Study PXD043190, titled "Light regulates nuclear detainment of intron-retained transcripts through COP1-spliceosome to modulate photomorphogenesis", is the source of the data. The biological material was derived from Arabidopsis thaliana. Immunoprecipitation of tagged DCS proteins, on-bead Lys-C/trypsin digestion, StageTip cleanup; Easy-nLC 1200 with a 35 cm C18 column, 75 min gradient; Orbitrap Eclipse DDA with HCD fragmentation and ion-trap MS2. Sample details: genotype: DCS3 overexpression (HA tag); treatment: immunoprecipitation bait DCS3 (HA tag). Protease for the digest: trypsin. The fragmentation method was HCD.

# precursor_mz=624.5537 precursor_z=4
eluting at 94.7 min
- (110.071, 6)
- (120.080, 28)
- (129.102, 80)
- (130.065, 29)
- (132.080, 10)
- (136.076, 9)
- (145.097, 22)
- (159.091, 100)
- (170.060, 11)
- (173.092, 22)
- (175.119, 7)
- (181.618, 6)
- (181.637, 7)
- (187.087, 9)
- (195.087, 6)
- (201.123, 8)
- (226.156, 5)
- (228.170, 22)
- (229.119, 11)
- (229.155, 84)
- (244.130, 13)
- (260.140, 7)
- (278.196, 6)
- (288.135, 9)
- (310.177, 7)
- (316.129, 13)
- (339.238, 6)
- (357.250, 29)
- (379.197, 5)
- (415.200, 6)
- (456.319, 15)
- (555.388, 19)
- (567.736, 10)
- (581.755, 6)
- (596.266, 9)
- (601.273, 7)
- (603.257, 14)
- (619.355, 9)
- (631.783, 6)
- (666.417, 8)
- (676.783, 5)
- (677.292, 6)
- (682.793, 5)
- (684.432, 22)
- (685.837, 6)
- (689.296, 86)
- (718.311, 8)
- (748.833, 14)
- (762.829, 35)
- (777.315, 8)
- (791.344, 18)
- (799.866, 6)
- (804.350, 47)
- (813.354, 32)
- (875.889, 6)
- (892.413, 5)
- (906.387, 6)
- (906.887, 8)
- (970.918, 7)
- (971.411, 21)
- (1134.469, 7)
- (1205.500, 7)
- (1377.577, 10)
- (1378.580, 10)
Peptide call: TAAYGHFGRDDADFTWEVVKPL
Estimated confidence: 0.99
Modifications: none
Error: -2.4 ppm
Bond coverage: 13 of 21
Specificity: one end was not made by the enzyme
Order taken from the database: T1-A2, Y4-H6, F7-D11, P21-L22
Annotated peaks:
- (110.071, 6) (imm. H)
- (120.080, 28) (imm. F)
- (129.102, 80) (?)
- (130.065, 29) (?)
- (132.080, 10) (?)
- (136.076, 9) (imm. Y)
- (145.097, 22) (a2)
- (159.091, 100) (imm. W)
- (170.060, 11) (?)
- (173.092, 22) (b2)
- (175.119, 7) (?)
- (181.618, 6) (?)
- (181.637, 7) (?)
- (187.087, 9) (?)
- (195.087, 6) (int GH)
- (201.123, 8) (int EV-CO)
- (226.156, 5) (int KP)
- (228.170, 22) (int VK)
- (229.119, 11) (int EV)
- (229.155, 84) (y2)
- (244.130, 13) (b3)
- (260.140, 7) (int TW-CO)
- (278.196, 6) (y5++)
- (288.135, 9) (int TW)
- (310.177, 7) (?)
- (316.129, 13) (int WE)
- (339.238, 6) (y3-H2O)
- (357.250, 29) (y3)
- (379.197, 5) (?)
- (415.200, 6) (int WEV)
- (456.319, 15) (y4)
- (555.388, 19) (y5)
- (567.736, 10) (?)
- (581.755, 6) (?)
- (596.266, 9) (b11++)
- (601.273, 7) (b6)
- (603.257, 14) (?)
- (619.355, 9) (?)
- (631.783, 6) (b12++)
- (666.417, 8) (y6-H2O)
- (676.783, 5) (?)
- (677.292, 6) (?)
- (682.793, 5) (?)
- (684.432, 22) (y6)
- (685.837, 6) (?)
- (689.296, 86) (b13++)
- (718.311, 8) (?)
- (748.833, 14) (?)
- (762.829, 35) (b14++)
- (777.315, 8) (?)
- (791.344, 18) (?)
- (799.866, 6) (?)
- (804.350, 47) (b15-H2O++)
- (813.354, 32) (b15++)
- (875.889, 6) (?)
- (892.413, 5) (?)
- (906.387, 6) (b16++)
- (906.887, 8) (b16++ iso1)
- (970.918, 7) (b17++)
- (971.411, 21) (?)
- (1134.469, 7) (?)
- (1205.500, 7) (?)
- (1377.577, 10) (b13)
- (1378.580, 10) (b13 iso1)